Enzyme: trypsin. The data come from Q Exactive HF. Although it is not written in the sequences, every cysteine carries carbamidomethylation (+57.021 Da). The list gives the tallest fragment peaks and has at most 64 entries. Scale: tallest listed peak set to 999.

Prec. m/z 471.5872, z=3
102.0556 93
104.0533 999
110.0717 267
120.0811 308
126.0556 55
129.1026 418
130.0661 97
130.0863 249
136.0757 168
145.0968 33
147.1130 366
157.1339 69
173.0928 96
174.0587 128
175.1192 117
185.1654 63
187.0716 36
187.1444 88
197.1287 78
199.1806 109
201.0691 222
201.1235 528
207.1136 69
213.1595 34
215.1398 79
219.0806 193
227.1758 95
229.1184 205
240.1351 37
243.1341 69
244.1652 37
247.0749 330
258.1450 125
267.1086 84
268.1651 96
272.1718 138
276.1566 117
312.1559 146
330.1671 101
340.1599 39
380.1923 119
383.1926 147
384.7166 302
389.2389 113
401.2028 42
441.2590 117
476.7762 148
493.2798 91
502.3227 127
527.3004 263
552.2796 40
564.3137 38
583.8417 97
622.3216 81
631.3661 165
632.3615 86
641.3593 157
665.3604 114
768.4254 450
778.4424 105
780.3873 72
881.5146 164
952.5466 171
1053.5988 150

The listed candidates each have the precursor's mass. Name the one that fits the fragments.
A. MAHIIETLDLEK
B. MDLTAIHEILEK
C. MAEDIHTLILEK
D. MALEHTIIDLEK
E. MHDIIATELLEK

Answer B: MDLTAIHEILEK.

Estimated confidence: 99%
Fragment ions: y1 = 147.1130, y2 = 276.1566, y3 = 389.2389, y4 = 502.3227, y5 = 631.3661, y6 = 768.4254, y6 2+ = 384.7166, y7 = 881.5146, y7 2+ = 441.2590, y8 = 952.5466, y8 2+ = 476.7762, y9 = 1053.5988, y9 2+ = 527.3004, y10 2+ = 583.8417, y11 2+ = 641.3593, b2 = 247.0749, y1-H2O = 129.1026, y1-NH3 = 130.0863, y2-H2O = 258.1450, y2-NH3 2+ = 130.0661, a2 = 219.0806, internal-TA-CO = 145.0968, internal-TA = 173.0928, internal-LT-CO = 187.1444, internal-LT-H2O = 197.1287, internal-IL-CO = 199.1806, internal-DL-CO = 201.1235, internal-LT = 215.1398, internal-IL = 227.1758, internal-DL = 229.1184, internal-EI = 243.1341, internal-HE = 267.1086, internal-DLT-H2O = 312.1559, internal-DLT = 330.1671, internal-IHE = 380.1923, internal-DLTA = 401.2028, internal-IHEI = 493.2798, immonium E = 102.0556, immonium M = 104.0533, immonium H = 110.0717